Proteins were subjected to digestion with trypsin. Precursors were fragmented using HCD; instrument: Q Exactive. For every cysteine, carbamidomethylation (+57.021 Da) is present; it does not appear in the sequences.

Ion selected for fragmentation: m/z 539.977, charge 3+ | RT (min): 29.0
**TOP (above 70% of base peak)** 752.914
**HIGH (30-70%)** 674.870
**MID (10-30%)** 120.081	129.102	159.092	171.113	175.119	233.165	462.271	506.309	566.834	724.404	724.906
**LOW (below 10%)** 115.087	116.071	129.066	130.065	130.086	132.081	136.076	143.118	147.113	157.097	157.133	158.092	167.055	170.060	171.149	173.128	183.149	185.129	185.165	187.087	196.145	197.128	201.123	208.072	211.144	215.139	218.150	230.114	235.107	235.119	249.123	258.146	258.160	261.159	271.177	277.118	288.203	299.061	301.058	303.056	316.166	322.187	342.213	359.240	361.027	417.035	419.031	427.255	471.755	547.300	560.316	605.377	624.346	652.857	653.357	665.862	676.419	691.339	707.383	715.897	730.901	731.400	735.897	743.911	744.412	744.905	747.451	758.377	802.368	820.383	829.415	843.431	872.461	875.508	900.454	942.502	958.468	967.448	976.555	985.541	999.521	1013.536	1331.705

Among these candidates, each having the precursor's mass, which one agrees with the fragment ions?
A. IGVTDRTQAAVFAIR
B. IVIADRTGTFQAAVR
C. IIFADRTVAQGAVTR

A

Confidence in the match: near certain
Assigned peaks: 175.119 [y1]; 288.203 [y2]; 359.240 [y3]; 506.309 [y4]; 605.377 [y5]; 676.419 [y6]; 747.451 [y7]; 875.508 [y8]; 976.555 [y9]; 566.834 [y10^2]; 624.346 [y11^2]; 674.870 [y12^2]; 724.404 [y13^2]; 752.914 [y14^2]; 171.113 [b2]; 942.502 [b9]; 471.755 [b9^2]; 1013.536 [b10]; 665.862 [b13^2]; 158.092 [y1-17]; 271.177 [y2-17]; 342.213 [y3-17]; 1331.705 [y12-17]; 715.897 [y13-17^2]; 743.911 [y14-18^2]; 143.118 [a2]; 985.541 [a10]; 129.102 [internal GV-28]; 157.097 [internal GV]; 157.133 [internal AI-28]; 173.128 [internal VT-28]; 185.129 [internal AI]; 201.123 [internal VT]; 230.114 [internal TQ]; 258.146 [internal GVT]; 120.081 [imm. F]; 724.906 [y13^2+i]; 744.412 [y14-18^2+i]
Probable second peptide in the scan: IFENDPFAK (2+, m/z 540.77): 147.113 [y1]; 218.150 [y2]; 261.159 [b2]; 462.271 [y4]; 691.339 [y6]; 820.383 [y7]; 967.448 [y8]